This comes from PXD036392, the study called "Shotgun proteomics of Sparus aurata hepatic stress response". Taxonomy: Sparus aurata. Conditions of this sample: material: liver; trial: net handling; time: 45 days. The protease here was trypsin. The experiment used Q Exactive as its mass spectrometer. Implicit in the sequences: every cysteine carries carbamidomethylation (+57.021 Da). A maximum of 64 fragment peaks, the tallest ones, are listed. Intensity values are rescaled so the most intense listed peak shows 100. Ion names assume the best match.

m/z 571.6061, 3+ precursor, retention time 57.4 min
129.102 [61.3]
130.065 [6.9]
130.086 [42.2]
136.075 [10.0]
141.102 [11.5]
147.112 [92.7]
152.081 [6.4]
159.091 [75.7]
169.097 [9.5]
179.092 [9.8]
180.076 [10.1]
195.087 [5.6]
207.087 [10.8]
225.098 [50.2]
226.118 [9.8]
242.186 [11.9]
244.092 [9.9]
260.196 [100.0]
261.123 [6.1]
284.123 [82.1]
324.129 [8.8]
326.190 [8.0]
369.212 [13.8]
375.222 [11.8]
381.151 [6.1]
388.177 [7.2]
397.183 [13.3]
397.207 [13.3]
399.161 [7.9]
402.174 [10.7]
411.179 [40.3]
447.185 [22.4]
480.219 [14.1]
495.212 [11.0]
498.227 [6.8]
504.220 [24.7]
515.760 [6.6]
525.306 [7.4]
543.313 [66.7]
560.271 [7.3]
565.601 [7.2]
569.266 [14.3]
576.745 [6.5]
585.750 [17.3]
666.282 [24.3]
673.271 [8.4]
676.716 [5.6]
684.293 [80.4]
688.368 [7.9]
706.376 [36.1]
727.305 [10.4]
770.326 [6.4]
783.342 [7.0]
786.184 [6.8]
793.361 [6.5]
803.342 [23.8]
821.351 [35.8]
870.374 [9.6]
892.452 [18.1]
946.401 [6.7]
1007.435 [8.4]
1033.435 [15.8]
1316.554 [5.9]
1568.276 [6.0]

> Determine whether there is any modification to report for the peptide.
No.

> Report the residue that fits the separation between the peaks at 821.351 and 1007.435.
The gap comes to 186.084. The residue that fits is tryptophan (W), residue mass 186.079.

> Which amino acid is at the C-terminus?
That is lysine (K).

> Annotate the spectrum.
y1-18 (129.102), y1-17 (130.086), imm Y (136.075), internal PA-28 (141.102), y1 (147.112), imm W (159.091), internal PA (169.097), b2-18 (207.087), b2 (225.098), y2-18 (242.186), y2 (260.196), internal YP (261.123), internal PAD (284.123), internal ADH (324.129), y3 (375.222), b4-18 (381.151), internal PADL (397.207), b4 (399.161), b8-18^2+ (402.174), b8^2+ (411.179), internal YPAD (447.185), b5-18 (480.219), b9-18^2+ (495.212), b5 (498.227), b9^2+ (504.220), y5-18 (525.306), y5 (543.313), p-18^3+ (565.601), b6 (569.266), b10-18^2+ (576.745), b10^2+ (585.750), b7-18 (666.282), b7 (684.293), y6-18 (688.368), y6 (706.376), b13^2+ (727.305), a8 (793.361), b8-18 (803.342), b8 (821.351), y7 (892.452), b9 (1007.435)

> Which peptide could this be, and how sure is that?
HSSSVADHWYPADLK
ID confidence: very strong
Alternatives: n/a

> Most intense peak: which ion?
The ion at m/z 260.196 is y2, corresponding to the last 2 residues (LK), charge 1+.

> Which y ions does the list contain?
y1, y2, y3, y5, y6 and y7.